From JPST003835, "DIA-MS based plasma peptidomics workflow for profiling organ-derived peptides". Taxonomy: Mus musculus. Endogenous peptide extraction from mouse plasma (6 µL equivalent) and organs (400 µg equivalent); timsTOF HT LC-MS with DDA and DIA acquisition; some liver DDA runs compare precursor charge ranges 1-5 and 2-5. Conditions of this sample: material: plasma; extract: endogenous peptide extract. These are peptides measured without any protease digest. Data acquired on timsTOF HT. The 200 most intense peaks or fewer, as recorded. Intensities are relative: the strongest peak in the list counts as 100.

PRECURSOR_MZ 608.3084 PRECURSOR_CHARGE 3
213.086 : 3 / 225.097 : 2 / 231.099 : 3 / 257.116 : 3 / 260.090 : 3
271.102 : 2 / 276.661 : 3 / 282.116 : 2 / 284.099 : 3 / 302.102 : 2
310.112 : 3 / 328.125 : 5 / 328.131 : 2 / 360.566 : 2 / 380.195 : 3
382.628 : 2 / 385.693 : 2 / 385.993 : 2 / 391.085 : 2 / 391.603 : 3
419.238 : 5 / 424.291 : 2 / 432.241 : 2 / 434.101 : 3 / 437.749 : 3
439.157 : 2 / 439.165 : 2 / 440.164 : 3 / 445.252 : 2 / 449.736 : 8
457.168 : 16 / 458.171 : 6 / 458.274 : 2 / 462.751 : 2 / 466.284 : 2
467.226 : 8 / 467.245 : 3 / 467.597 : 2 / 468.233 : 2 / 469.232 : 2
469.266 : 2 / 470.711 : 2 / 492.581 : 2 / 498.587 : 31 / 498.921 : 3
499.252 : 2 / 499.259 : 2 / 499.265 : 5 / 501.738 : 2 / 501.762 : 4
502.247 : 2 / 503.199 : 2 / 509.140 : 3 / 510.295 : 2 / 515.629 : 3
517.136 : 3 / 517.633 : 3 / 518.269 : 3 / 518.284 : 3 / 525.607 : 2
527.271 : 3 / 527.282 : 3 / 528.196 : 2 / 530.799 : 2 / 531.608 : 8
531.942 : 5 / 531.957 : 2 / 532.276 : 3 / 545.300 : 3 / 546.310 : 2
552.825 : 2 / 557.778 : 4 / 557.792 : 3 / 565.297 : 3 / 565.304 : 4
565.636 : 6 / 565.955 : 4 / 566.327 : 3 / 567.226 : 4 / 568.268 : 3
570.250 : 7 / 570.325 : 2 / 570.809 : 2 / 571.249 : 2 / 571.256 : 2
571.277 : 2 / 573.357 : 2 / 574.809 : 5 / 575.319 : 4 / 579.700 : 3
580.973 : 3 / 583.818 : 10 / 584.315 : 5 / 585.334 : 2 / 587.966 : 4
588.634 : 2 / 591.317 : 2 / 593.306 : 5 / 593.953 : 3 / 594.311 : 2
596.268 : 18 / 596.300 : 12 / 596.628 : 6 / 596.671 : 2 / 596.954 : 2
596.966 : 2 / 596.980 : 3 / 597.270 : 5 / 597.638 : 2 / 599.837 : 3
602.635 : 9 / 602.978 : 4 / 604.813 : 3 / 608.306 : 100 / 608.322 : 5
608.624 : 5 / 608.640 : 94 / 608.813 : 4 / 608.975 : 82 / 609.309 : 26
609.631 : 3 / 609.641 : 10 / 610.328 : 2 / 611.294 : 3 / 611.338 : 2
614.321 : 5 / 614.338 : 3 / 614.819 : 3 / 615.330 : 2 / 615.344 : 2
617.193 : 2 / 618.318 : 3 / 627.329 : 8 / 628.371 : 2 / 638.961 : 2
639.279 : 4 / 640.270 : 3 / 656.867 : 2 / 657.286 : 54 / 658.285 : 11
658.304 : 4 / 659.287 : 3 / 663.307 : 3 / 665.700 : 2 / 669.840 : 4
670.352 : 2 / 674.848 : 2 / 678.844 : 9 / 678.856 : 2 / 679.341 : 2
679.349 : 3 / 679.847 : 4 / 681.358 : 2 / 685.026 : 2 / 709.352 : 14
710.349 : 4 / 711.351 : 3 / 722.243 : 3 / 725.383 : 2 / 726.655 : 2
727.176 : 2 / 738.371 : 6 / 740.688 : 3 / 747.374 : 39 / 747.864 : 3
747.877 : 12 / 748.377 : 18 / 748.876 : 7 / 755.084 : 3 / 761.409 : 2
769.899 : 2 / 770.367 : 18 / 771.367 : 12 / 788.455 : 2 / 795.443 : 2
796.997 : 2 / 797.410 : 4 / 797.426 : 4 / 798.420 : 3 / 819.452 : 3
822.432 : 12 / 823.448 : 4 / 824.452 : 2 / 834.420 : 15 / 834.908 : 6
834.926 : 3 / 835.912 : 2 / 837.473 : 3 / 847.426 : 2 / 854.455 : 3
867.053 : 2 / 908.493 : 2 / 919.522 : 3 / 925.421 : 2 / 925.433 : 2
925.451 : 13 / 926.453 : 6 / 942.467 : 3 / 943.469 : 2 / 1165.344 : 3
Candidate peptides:
* (ac)-STVHEILCKLSLEGDH (prob. 99%)
Precursor error: +5.6 ppm; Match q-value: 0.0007; Protein match: Annexin A2 (Anxa2, P07356); Residues: 2-17; Species: Mus musculus
Ions assigned:
* 271.10 = y2
* 328.13 = y3
* 457.17 = y4
* 570.25 = y5
* 657.29 = y6
* 770.37 = y7
* 385.69 = y7(2+)
* 449.74 = y8(2+)
* 557.78 = y10(2+)
* 614.32 = y11(2+)
* 678.84 = y12(2+)
* 747.37 = y13(2+)
* 498.59 = y13(3+)
* 531.61 = y14(3+)
* 847.43 = y15(2+)
* 231.10 = b2
* 467.23 = b4
* 596.27 = b5
* 709.35 = b6
* 822.43 = b7
* 925.45 = b8
* 527.27 = b9(2+)
* 583.82 = b10(2+)
* 627.33 = b11(2+)
* 834.42 = b15(2+)
* 310.11 = y3-18
* 439.16 = y4-18
* 639.28 = y6-18
* 669.84 = y12-18(2+)
* 738.37 = y13-18(2+)
* 213.09 = b2-18
* 518.27 = b9-18(2+)
* 574.81 = b10-18(2+)
* 618.32 = b11-18(2+)
* 568.27 = a5
* 681.36 = a6
* 602.64 = prec-17(3+)
* 608.31 = prec(3+)
* 380.20 = int. HEI
* 458.17 = y4 isotope
* 468.23 = b4 isotope
* 498.92 = y13(3+) isotope
* 499.25 = y13(3+) 2nd isotope
* 499.26 = y13(3+) 2nd isotope
* 531.94 = y14(3+) isotope
* 532.28 = y14(3+) 2nd isotope
* 571.25 = y5 isotope
* 584.32 = b10(2+) isotope
* 608.64 = prec(3+) isotope
* 608.98 = prec(3+) 2nd isotope
* 609.31 = prec(3+) 3rd isotope
* 614.82 = y11(2+) isotope
* 658.29 = y6 isotope
* 659.29 = y6 2nd isotope
* 679.34 = y12(2+) isotope
* 679.35 = y12(2+) isotope
* 679.85 = y12(2+) 2nd isotope
* 710.35 = b6 isotope
* 711.35 = b6 2nd isotope
* 747.88 = y13(2+) isotope
* 748.38 = y13(2+) 2nd isotope
* 748.88 = y13(2+) 3rd isotope
* 771.37 = y7 isotope
* 834.93 = b15(2+) isotope
* 926.45 = b8 isotope